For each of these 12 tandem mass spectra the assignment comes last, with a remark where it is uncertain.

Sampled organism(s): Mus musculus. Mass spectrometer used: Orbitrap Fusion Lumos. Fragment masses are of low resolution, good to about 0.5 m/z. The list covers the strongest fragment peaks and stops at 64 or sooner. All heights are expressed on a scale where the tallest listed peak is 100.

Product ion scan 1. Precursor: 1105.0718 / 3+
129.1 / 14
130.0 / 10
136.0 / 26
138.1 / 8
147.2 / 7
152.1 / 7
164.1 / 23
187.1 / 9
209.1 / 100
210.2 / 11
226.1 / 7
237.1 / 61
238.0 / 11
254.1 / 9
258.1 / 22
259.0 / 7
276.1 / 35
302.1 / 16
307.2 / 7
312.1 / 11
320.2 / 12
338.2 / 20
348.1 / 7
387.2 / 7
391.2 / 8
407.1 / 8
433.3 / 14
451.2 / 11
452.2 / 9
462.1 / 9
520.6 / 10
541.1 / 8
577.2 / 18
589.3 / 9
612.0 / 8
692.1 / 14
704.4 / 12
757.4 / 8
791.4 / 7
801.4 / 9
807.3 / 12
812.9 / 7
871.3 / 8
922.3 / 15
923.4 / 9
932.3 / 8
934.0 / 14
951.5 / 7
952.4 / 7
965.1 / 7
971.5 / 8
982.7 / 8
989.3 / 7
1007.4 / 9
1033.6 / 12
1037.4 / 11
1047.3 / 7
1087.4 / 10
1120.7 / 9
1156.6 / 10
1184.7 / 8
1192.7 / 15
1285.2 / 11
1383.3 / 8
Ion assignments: nothing assigned
Proposed peptide: unidentified
Neutral mass: 3312.194 Da

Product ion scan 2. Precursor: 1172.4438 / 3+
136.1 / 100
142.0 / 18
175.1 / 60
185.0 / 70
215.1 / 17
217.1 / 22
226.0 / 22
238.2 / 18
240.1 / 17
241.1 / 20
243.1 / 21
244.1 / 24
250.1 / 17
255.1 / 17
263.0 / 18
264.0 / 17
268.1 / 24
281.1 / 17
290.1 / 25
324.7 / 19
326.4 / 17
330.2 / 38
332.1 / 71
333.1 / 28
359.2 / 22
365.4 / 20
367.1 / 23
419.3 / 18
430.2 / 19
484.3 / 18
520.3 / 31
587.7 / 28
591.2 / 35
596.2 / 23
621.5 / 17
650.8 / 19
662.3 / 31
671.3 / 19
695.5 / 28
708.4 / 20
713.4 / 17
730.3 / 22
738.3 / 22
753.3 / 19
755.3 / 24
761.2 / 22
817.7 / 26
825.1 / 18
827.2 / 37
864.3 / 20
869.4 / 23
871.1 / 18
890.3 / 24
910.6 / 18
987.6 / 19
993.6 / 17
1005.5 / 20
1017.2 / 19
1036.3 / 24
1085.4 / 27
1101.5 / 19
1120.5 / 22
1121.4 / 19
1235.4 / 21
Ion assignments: nothing assigned
Proposed peptide: unknown
Neutral mass: 3514.310 Da

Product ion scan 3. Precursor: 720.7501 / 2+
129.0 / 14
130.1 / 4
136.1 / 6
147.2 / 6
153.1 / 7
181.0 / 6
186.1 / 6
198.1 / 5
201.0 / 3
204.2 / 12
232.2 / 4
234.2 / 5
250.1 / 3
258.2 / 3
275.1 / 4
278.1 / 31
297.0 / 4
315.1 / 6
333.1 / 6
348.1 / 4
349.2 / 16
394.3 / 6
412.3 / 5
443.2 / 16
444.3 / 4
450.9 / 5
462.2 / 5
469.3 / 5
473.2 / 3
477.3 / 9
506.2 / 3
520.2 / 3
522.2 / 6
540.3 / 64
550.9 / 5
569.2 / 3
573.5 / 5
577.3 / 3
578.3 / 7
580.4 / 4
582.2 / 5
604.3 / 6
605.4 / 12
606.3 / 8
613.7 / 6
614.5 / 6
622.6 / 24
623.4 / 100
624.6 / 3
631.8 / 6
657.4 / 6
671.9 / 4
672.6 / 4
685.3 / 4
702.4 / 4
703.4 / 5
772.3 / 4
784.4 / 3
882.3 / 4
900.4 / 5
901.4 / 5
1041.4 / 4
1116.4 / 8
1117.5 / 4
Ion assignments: {"y1 +K": 147.2, "y2 +G": 204.2, "y3 +E": 333.1, "y4 +E": 462.2, "y5 +D": 577.3, "b5": 473.2, "b7(2+) +GS[+79.9663]": 349.2, "y1-H2O": 129.0, "y3-H2O": 315.1, "y9-H2O(2+)": 540.3}
Proposed peptide: KGSAEGS[+79.9663]S[+79.9663]DEEGK
Probability correct: 0.95
Precursor mass error: +0.1 ppm | Share of listed intensity explained: 24% | Bonds covered: 7 of 12 | Taxon: Mus musculus | Neutral mass: 1439.486 Da | Order not fixed by the main ion series: K1-E5, G6-S7

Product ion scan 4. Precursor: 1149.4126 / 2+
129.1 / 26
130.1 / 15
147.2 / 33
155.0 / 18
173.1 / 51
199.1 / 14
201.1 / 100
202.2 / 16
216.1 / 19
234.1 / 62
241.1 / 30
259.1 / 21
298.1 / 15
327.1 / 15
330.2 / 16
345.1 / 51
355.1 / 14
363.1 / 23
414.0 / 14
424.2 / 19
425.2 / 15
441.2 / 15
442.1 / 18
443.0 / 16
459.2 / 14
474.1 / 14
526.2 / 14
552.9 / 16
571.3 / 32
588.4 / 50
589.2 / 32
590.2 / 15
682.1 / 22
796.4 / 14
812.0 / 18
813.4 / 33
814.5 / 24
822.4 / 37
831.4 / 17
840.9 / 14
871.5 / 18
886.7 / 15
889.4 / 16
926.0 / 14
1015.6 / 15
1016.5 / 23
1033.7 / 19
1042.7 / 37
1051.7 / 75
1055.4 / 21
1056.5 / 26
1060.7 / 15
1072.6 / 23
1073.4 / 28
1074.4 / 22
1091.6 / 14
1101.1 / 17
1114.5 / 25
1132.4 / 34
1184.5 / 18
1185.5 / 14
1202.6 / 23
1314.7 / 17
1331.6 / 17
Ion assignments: nothing assigned
Proposed peptide: no confident match
Neutral mass: 2296.811 Da

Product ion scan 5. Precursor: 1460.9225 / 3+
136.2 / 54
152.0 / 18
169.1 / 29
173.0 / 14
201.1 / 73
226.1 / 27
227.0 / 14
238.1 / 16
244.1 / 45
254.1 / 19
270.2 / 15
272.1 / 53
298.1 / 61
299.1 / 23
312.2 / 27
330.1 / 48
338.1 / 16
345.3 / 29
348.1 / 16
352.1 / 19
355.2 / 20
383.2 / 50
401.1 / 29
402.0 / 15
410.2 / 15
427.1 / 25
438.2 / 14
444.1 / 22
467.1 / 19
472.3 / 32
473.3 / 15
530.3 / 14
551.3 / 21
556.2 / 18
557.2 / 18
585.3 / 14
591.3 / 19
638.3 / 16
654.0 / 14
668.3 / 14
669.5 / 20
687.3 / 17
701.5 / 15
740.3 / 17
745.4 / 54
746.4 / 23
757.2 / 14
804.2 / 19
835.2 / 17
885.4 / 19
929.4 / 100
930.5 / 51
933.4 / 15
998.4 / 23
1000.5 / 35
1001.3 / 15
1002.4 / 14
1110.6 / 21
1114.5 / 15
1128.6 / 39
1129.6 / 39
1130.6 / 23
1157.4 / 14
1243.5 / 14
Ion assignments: nothing assigned
Proposed peptide: no reliable match
Neutral mass: 4379.746 Da

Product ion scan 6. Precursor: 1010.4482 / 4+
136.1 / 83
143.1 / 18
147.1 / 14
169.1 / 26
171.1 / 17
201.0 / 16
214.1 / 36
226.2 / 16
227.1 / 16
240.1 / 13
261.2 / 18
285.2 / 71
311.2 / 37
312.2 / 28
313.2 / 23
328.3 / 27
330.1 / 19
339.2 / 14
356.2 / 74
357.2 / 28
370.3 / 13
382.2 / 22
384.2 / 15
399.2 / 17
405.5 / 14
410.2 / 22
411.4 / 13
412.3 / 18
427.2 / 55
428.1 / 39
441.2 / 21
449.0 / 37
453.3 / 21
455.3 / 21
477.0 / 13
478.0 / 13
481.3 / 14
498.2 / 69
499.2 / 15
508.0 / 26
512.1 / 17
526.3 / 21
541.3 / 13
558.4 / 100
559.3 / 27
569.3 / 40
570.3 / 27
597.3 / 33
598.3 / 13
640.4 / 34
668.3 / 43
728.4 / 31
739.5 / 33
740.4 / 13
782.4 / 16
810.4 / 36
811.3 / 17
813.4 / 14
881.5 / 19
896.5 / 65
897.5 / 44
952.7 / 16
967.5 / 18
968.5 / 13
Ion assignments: nothing assigned
Proposed peptide: unknown
Neutral mass: 4037.764 Da

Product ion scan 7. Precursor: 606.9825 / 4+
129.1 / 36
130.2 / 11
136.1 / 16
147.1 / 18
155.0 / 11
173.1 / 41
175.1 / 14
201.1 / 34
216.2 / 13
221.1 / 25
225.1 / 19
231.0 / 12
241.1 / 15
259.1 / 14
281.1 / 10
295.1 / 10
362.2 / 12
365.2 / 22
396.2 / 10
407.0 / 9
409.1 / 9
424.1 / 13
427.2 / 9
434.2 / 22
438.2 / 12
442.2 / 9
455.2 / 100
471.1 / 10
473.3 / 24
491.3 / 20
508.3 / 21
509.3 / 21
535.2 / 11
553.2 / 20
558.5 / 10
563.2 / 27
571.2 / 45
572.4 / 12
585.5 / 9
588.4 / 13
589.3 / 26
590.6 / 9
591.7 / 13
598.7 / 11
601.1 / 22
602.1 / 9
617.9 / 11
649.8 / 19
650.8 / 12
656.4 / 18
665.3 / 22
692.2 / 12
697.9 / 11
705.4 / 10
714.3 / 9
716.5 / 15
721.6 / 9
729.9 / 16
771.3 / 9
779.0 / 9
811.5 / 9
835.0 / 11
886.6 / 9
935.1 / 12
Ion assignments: {"y1 +K": 147.1, "y3 +SK": 362.2, "y4 +E": 491.3, "y6 +PQ": 716.5, "y11(2+)": 649.8, "y12(2+) +E": 714.3, "y13(2+) +E": 779.0, "b2 +AE": 201.1, "y1-H2O": 129.1, "y4-H2O": 473.3, "b8-H3PO4": 771.3, "a2": 173.1}
Proposed peptide: AEEEGGS[+79.9663]EEEGSDRS[+79.9663]PQESKK
Probability correct: 0.90
Competing matches: AEEEGGS[+79.9663]EEEGS[+79.9663]DRSPQESKK - 0.10
The peaks do not settle the modification site.
Precursor mass error: +0.2 ppm | Share of listed intensity explained: 23% | Bonds covered: 8 of 20 | Taxon: Mus musculus | Neutral mass: 2423.901 Da | Order not fixed by the main ion series: A1-E2, E3-E8, G11-S15, P16-Q17, S19-K20

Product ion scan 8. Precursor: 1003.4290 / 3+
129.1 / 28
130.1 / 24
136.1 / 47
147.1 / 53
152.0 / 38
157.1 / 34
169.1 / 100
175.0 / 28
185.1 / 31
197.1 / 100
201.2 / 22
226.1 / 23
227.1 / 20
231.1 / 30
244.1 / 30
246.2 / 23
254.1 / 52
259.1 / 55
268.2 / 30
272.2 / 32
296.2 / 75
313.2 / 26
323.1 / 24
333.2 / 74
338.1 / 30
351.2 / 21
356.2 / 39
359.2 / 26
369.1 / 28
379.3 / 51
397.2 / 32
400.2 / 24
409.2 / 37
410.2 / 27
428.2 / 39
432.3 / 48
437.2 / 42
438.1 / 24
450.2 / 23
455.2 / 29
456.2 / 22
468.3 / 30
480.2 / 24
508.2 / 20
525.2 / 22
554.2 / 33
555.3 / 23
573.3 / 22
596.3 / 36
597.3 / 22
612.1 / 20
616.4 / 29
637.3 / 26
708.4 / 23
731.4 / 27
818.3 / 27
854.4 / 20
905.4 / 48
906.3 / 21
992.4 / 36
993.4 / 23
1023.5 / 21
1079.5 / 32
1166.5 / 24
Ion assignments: {"y1 +K": 147.1, "y2 +V": 246.2, "y3 +S": 333.2, "y4 +V": 432.3, "b2 +EE": 259.1, "b3 +P": 356.2, "b4 +V": 455.2, "b5 +V": 554.2, "b8 +TAQ": 854.4, "y1-H2O": 129.1, "y6-H3PO4": 616.4, "y7-H3PO4": 731.4, "y8-H3PO4": 818.3, "y9-H3PO4": 905.4, "y10-H3PO4": 992.4, "y11-H3PO4": 1079.5, "y12-H3PO4": 1166.5, "b3-H2O": 338.1, "b4-H2O": 437.2, "b6-H2O": 637.3, "b7-H2O": 708.4, "a2": 231.1, "y9-H3PO4 13C": 906.3, "y10-H3PO4 13C": 993.4}
Proposed peptide: EEPVVTAQPSPSSSSSSSSSSSSDS[+79.9663]DVSVK
Probability correct: 0.80
Competing matches: EEPVVTAQPSPSSSSSSSSSSSS[+79.9663]DSDVSVK - 0.15
The peaks do not settle the modification site.
Taxon: Mus musculus | Neutral mass: 3007.265 Da

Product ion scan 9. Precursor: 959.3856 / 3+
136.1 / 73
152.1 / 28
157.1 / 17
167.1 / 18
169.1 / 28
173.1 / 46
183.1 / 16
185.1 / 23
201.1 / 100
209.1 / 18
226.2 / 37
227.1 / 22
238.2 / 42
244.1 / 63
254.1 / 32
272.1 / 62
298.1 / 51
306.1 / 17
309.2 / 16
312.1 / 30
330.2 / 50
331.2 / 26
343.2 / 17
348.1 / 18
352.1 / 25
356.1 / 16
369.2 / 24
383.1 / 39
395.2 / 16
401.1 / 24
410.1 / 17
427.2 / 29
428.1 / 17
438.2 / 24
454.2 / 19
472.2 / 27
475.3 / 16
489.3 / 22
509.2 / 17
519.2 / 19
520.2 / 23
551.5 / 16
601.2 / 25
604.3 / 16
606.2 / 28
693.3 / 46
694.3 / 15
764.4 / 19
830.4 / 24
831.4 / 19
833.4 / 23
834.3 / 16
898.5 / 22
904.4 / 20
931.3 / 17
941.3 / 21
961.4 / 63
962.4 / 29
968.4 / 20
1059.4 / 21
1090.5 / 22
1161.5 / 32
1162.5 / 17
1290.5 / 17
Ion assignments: {"y2 +PK": 244.1, "y3 +S": 331.2, "y5 +TS": 519.2, "y6 +S": 606.2, "y7 +S": 693.3, "y8 +A": 764.4, "y9 +S[+79.9663]": 931.3, "y11 +GA": 1059.4, "b2 +EA": 201.1, "b3 +A": 272.1, "b4 +E": 401.1, "b5 +A": 472.2, "b6 +E": 601.2, "y2-H2O": 226.2, "y9-H3PO4": 833.4, "y10-H3PO4": 904.4, "y11-H3PO4": 961.4, "y12-H3PO4": 1090.5, "y13-H3PO4": 1161.5, "b2-H2O": 183.1, "b3-H2O": 254.1, "b5-H2O": 454.2, "a2": 173.1, "b4-H2O or y8(2+)": 383.1, "y7 13C": 694.3, "y9-H3PO4 13C": 834.3, "y11-H3PO4 13C": 962.4, "y13-H3PO4 13C": 1162.5}
Proposed peptide: EAAEAEPAEPSS[+79.9663]PAAEAEGAS[+79.9663]ASSTSSPK
Probability correct: 0.65
Competing matches: EAAEAEPAEPS[+79.9663]SPAAEAEGAS[+79.9663]ASSTSSPK - 0.25; EAAEAEPAEPSS[+79.9663]PAAEAEGASAS[+79.9663]STSSPK - 0.05
The peaks do not settle the modification site.
Taxon: Mus musculus | Neutral mass: 2875.135 Da

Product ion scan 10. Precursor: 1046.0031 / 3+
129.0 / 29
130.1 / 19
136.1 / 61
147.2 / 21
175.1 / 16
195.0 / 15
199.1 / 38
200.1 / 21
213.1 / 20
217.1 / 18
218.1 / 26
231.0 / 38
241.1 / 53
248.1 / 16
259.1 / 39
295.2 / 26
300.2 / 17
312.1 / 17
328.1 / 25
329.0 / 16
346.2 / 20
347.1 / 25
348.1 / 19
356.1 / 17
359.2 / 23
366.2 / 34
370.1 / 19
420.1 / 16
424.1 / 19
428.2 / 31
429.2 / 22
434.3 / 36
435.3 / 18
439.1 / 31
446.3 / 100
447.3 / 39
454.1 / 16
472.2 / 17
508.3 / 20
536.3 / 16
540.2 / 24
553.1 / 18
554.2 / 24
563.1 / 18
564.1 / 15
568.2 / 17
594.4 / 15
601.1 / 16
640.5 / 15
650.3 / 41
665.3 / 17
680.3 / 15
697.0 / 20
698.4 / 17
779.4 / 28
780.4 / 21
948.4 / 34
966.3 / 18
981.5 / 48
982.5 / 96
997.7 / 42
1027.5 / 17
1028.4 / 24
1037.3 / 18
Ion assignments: nothing assigned
Proposed peptide: unidentified
Neutral mass: 3134.987 Da

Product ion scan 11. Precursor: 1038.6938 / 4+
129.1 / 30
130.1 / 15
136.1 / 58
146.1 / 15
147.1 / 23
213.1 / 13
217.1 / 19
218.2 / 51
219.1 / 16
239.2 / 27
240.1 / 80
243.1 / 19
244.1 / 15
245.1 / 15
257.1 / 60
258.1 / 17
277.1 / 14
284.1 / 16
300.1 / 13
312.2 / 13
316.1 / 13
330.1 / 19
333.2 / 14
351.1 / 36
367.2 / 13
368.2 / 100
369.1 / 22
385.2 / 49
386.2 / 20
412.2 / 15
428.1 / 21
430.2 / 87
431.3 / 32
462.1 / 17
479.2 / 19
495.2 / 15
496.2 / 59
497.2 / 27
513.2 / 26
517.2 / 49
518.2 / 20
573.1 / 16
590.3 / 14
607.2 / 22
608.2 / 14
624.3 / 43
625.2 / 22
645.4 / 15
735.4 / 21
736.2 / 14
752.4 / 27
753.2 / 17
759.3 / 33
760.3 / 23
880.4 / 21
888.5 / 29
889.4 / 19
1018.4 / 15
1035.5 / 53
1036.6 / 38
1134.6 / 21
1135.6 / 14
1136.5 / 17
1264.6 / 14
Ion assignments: {"y1 +K": 147.1, "y2 +A": 218.2, "y3 +D": 333.2, "y4 +P": 430.2, "y5 +S": 517.2, "y6 +Q": 645.4, "y7 +N": 759.3, "y8 +E": 888.5, "y9 +F": 1035.5, "y10 +V": 1134.6, "b2 +[-17.0265]-QQ": 240.1, "b3 +Q": 368.2, "b4 +Q": 496.2, "b5 +Q": 624.3, "b6 +Q": 752.4, "b7 +Q": 880.4, "b9 +QQ": 1136.5, "b10 +Q": 1264.6, "y1-H2O": 129.1, "y3-NH3": 316.1, "y4-H2O": 412.2, "y9-NH3": 1018.4, "b3-NH3": 351.1, "b4-NH3": 479.2, "b5-NH3": 607.2, "b6-NH3": 735.4, "b3 13C": 369.1, "y4 13C": 431.3, "b4 13C": 497.2, "y5 13C": 518.2, "b5 13C": 625.2, "b6 13C": 753.2, "y8 13C": 889.4, "y9 13C": 1036.6, "y10 13C": 1135.6}
Proposed peptide: [-17.0265]-QQQQQQQQQQQEQQHSSFEDELS[+79.9663]EVFENQSPDAK
Probability correct: 0.35
Competing matches: [-17.0265]-QQQQQQQQQQQEQQHSS[+79.9663]FEDELSEVFENQSPDAK - 0.35; [-17.0265]-QQQQQQQQQQQEQQHS[+79.9663]SFEDELSEVFENQSPDAK - 0.30
The peaks do not settle the modification site.
Taxon: Mus musculus | Neutral mass: 4150.746 Da

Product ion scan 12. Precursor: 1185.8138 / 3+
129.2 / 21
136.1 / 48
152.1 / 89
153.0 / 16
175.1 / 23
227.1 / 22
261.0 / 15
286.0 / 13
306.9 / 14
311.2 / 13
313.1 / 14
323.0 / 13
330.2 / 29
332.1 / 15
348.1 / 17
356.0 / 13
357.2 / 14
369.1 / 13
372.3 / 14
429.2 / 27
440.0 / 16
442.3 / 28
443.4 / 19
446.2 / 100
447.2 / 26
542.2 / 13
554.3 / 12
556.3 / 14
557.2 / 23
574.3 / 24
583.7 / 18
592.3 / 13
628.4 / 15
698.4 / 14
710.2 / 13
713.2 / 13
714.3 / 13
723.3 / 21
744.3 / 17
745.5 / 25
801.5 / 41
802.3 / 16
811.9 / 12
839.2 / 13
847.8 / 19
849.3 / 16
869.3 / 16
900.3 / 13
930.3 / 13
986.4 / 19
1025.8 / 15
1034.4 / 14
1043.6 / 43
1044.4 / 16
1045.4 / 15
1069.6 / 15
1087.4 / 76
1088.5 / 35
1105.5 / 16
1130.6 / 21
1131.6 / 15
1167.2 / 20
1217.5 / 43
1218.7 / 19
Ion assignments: nothing assigned
Proposed peptide: no confident match
Neutral mass: 3554.420 Da